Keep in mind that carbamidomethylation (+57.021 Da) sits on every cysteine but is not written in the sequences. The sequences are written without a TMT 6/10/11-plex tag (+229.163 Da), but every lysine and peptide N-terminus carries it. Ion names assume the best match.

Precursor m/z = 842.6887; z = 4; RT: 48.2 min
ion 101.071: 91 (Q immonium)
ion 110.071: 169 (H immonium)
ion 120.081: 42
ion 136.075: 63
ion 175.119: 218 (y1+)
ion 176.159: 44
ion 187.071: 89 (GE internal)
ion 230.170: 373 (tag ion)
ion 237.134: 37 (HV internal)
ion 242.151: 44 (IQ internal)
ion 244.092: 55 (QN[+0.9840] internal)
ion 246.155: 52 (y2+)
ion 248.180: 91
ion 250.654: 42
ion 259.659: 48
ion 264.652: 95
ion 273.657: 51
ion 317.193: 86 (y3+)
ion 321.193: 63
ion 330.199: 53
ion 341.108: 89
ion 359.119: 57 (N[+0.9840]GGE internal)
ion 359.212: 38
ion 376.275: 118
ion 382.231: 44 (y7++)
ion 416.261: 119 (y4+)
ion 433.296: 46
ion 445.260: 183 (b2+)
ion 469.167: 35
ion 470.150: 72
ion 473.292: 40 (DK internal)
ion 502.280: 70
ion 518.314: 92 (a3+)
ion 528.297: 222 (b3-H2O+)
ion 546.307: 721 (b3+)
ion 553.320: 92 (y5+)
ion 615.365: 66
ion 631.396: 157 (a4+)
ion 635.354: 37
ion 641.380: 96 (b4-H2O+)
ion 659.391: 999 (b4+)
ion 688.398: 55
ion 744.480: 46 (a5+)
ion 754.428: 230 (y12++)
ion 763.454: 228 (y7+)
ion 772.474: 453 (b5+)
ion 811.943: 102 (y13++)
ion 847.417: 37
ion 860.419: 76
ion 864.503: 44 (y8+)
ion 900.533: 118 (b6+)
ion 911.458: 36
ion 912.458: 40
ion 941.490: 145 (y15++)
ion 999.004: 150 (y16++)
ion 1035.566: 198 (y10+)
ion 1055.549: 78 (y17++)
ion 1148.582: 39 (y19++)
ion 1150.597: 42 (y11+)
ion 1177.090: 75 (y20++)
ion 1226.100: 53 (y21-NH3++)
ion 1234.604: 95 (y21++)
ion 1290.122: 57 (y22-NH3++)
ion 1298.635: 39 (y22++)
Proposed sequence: SQTLIQN[+0.9840]GGEIDCVDKDGNTPLHVAAR, 0.70; alternatively SQTLIQNGGEIDCVDKDGNTPLHVAAR selected as M+1, 0.30
From protein: Serine/threonine-protein phosphatase 6 regulatory ankyrin repeat subunit B (Ankrd44, B2RXR6); Position in protein: 322-348; Observed mass: 3366.726 Da

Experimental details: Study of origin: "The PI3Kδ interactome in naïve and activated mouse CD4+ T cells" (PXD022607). Sample organism: Mus musculus. The enzyme used for digestion was trypsin. These are HCD spectra acquired on Q Exactive Plus.